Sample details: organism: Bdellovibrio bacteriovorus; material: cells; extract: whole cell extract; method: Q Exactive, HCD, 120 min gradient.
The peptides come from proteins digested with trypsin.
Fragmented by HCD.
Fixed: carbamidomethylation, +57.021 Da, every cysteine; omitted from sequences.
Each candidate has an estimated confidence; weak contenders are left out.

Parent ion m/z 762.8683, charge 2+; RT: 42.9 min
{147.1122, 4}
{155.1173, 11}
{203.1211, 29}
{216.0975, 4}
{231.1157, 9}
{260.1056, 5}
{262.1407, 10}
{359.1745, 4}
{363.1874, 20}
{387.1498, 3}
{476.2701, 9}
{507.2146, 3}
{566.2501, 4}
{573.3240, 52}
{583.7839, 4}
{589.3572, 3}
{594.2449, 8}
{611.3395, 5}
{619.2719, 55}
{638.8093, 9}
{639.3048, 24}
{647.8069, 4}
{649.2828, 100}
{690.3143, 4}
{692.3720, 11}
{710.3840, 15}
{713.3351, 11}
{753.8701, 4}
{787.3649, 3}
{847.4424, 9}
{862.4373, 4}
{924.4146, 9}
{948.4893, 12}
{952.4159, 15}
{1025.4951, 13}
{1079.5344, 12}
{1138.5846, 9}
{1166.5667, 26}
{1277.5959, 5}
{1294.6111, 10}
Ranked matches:
#1 VMQSMTHHPLTDK: 0.99
Molecular formula: C64H105N19O20S2 | Calculated mass: 1523.7225 Da | Matched intensity: 60% | Precursor neutral mass: 1523.722 Da
Ions assigned: y1 = 147.1122; a2 = 203.1211; QS internal = 216.0975; b2 = 231.1157; MQ internal = 260.1056; y2 = 262.1407; b3 = 359.1745; y3 = 363.1874; y4 = 476.2701; MTHH internal = 507.2146; y5 = 573.3240; y10^2+ = 583.7839; y11-H2O^2+ = 638.8093; y11-NH3^2+ = 639.3048; y11^2+ = 647.8069; y6-H2O = 692.3720; y6 = 710.3840; y12^2+ = 713.3351; precursor-H2O^2+ = 753.8701; y7 = 847.4424; a8 = 924.4146; y8 = 948.4893; b8 = 952.4159; y9 = 1079.5344; y10 = 1166.5667; y11-NH3 = 1277.5959; y11 = 1294.6111